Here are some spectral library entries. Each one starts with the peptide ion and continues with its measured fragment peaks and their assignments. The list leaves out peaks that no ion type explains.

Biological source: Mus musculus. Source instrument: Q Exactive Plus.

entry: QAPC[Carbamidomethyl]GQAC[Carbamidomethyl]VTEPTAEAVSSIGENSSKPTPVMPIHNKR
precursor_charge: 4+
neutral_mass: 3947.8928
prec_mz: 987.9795
mz_array: [399.186, 443.169, 470.222, 514.205, 546.310, 569.293, 625.239, 642.263, 645.358, 674.235, 696.274, 713.301, 764.449, 853.460, 856.318, 873.328, 895.490, 916.476, 946.492, 954.391, 955.373, 972.399, 1003.038, 1046.552, 1055.441, 1056.431, 1073.442, 1081.560, 1090.065, 1139.599, 1175.121, 1184.478, 1202.488, 1239.647, 1250.603, 1275.163, 1289.710, 1325.687, 1365.199, 1374.206, 1438.730, 1489.256]
intensity_array: [385, 213, 228, 171, 104, 122, 95, 146, 66, 82, 187, 183, 295, 71, 95, 200, 125, 301, 661, 63, 62, 319, 263, 362, 95, 64, 148, 77, 999, 501, 385, 244, 631, 305, 63, 194, 379, 112, 76, 880, 133, 171]
label: ["int. EPTA", "int. PC[Carbamidomethyl]GQ", "int. PTAEA", "b5", "y9++", "int. PTAEAV", "b6-NH3", "b6", "y11++", "int. PC[Carbamidomethyl]GQAC[Carbamidomethyl]", "b7-NH3", "b7", "y6", "y15++", "b8-NH3", "b8", "y7", "y26+++", "y17++", "b9-H2O", "b9-NH3", "b9", "y18++", "y19++", "b10-H2O", "b10-NH3", "b10", "y20-NH3++", "y20++", "y21++", "y22++", "b11-H2O", "b11", "y23++", "y35+++", "y24++", "y11", "y25++", "y26-H2O++", "y26++", "y27++", "y28++"]
Match confidence: 0.99

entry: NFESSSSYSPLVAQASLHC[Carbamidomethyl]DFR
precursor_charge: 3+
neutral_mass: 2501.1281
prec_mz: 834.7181
mz_array: [175.118, 183.149, 211.143, 234.123, 245.092, 262.118, 277.118, 298.175, 310.212, 322.187, 374.132, 391.161, 597.243, 602.778, 652.320, 734.299, 757.382, 800.900, 847.382, 882.432, 925.947, 934.418, 969.456, 1005.455, 1012.979, 1056.496, 1121.015, 1133.515, 1204.551, 1303.623, 1513.758, 1600.788]
intensity_array: [113, 72, 95, 999, 170, 554, 71, 72, 91, 526, 98, 389, 133, 105, 98, 210, 470, 271, 88, 150, 123, 300, 102, 315, 116, 264, 134, 353, 837, 236, 496, 156]
label: ["y1", "int. PL-CO", "int. PL", "a2", "b2-NH3", "b2", "int. FE", "int. SPL", "int. PLV", "y2", "b3-NH3", "b3", "y4", "y10++", "y11++", "y5", "y13++", "y14++", "y6", "y15++", "y16++", "y7", "y17++", "y8", "y18++", "y19++", "y20++", "y9", "y10", "y11", "y13", "y14"]
Match confidence: 0.99

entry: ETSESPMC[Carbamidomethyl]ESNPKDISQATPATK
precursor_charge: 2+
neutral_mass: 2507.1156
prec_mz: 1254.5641
mz_array: [248.159, 398.238, 416.249, 517.297, 588.331, 803.420, 916.510, 987.965, 1031.494, 1086.456, 1139.518, 1245.557, 1256.681, 1257.663, 1370.736, 1457.752, 1586.789, 1592.608, 1705.690, 1746.813, 1974.917, 1991.837, 2074.905, 2075.867, 2092.874, 2171.873]
intensity_array: [107, 66, 999, 216, 105, 247, 195, 534, 367, 220, 114, 772, 539, 86, 68, 212, 87, 96, 127, 168, 236, 69, 128, 74, 259, 79]
label: ["y2", "y4-H2O", "y4", "y5", "y6", "y8", "y9", "y18++", "y19++", "b20-H2O++", "y21++", "precursor-H2O++", "y12", "y12 isotope", "y13", "y14", "y15", "b14", "b15", "y16", "y18", "b18", "b19-H2O", "b19-NH3", "b19", "b20-H2O"]
Match confidence: 0.99

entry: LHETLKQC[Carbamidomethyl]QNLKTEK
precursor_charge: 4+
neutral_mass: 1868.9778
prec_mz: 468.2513
mz_array: [129.102, 130.086, 133.042, 147.112, 203.102, 213.087, 223.155, 231.097, 239.113, 242.185, 251.149, 258.143, 267.108, 276.155, 289.096, 359.192, 377.201, 380.191, 426.228, 439.979, 440.229, 463.229, 463.994, 464.246, 481.237, 487.285, 505.297, 510.759, 540.617, 565.784, 566.275, 574.789, 576.313, 586.305, 594.328, 618.385, 626.808, 638.835, 695.382, 732.426, 745.904]
intensity_array: [999, 210, 53, 241, 46, 41, 127, 63, 53, 40, 409, 52, 86, 42, 40, 61, 244, 87, 46, 513, 465, 78, 55, 104, 140, 50, 162, 115, 112, 104, 160, 99, 54, 272, 63, 55, 75, 95, 45, 56, 41]
label: ["y1-H2O", "y1-NH3", "immonium C(cam)", "y1", "int. ET-CO", "int. ET-H2O", "a2", "int. ET", "int. HE-CO", "int. LK", "b2", "y2-H2O", "int. HE", "y2", "int. QC[Carbamidomethyl]", "y3-H2O", "y3", "b3", "y10+++", "y14++++", "y14++++ isotope", "b4-H2O", "precursor-NH3++++", "precursor-NH3++++ isotope", "b4", "y4-H2O", "y4", "y8++", "y13+++", "y9-H2O++", "y9-NH3++", "y9++", "b5-H2O", "y14+++", "b5", "y5", "b10++", "y10++", "y11++", "y6", "y12++"]
Match confidence: 0.99

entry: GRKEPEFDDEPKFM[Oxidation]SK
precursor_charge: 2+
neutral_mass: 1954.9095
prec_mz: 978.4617
mz_array: [147.112, 214.129, 342.224, 381.178, 464.248, 471.265, 528.247, 689.402, 697.363, 753.395, 779.368, 788.374, 818.440, 861.895, 882.428, 905.416, 933.462, 946.461, 959.462, 960.453, 961.470, 969.456, 969.953, 997.464, 1074.485, 1203.532, 1421.651, 1428.677, 1485.652, 1547.745, 1575.747]
intensity_array: [49, 41, 36, 90, 52, 123, 86, 72, 44, 158, 55, 77, 56, 80, 140, 61, 56, 999, 134, 76, 56, 187, 257, 77, 251, 214, 42, 90, 61, 40, 35]
label: ["y1", "b2", "b3", "y3", "y4-CH4SO", "b4", "y4", "y6-CH4SO", "b6", "y6", "b13-H2O++", "b13++", "y7-CH4SO", "b14++", "y7", "b15++", "y8-CH4SO", "precursor-CH4SO++", "b8", "b8 isotope", "b8 2nd isotope", "precursor-H2O++", "precursor-NH3++", "y8", "b9", "b10", "y12-CH4SO", "b12", "y12", "a13", "b13"]
Match confidence: 0.99